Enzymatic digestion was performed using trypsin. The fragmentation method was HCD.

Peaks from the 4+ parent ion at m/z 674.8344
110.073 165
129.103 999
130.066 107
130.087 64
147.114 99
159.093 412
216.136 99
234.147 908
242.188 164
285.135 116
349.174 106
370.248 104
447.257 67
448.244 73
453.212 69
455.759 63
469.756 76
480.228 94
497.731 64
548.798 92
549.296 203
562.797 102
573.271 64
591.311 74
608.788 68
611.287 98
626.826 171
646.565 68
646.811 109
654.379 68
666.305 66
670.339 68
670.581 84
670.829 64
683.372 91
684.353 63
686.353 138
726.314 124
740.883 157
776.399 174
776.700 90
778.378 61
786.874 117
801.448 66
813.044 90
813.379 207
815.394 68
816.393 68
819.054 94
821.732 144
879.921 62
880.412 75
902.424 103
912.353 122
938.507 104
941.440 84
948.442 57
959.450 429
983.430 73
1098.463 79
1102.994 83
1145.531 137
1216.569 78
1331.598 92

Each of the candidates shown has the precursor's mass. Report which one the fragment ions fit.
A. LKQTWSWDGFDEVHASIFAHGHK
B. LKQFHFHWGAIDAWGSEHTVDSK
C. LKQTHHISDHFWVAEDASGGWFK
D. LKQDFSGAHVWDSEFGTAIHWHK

B (LKQFHFHWGAIDAWGSEHTVDSK). Match counts for b and y ions: 5 for A, 33 for B, 4 for C and 6 for D.

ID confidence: 99%
Identified fragments: [(129.10, "y1-18"), (234.15, "y2"), (959.45, "y9"), (159.09, "imm. W"), (549.30, "y5"), (776.40, "b13(2+)"), (626.83, "b10(2+)"), (110.07, "imm. H"), (242.19, "b2"), (740.88, "b12(2+)"), (821.73, "b21(3+)"), (686.35, "y6"), (1145.53, "y10"), (786.87, "y15(2+)"), (285.14, "internal-FH"), (646.81, "y22(4+)+i"), (349.17, "y3"), (370.25, "b3"), (938.51, "b7"), (902.42, "y8"), (562.80, "b8(2+)"), (216.14, "y2-18"), (147.11, "y1"), (819.05, "y21(3+)"), (480.23, "y9(2+)"), (1331.60, "y12"), (683.37, "b11(2+)"), (941.44, "y9-18"), (670.58, "parent-17(4+)"), (1216.57, "y11"), (469.76, "b7(2+)"), (591.31, "b9(2+)"), (448.24, "y4"), (453.21, "internal-HTVD"), (816.39, "y7+i"), (646.57, "y22(4+)"), (654.38, "b5"), (608.79, "y11(2+)"), (670.34, "parent-18(4+)"), (815.39, "y7"), (666.31, "y12(2+)"), (801.45, "b6"), (573.27, "y10(2+)"), (130.09, "y1-17"), (670.83, "parent-17(4+)+i"), (879.92, "y16(2+)"), (948.44, "y17(2+)")]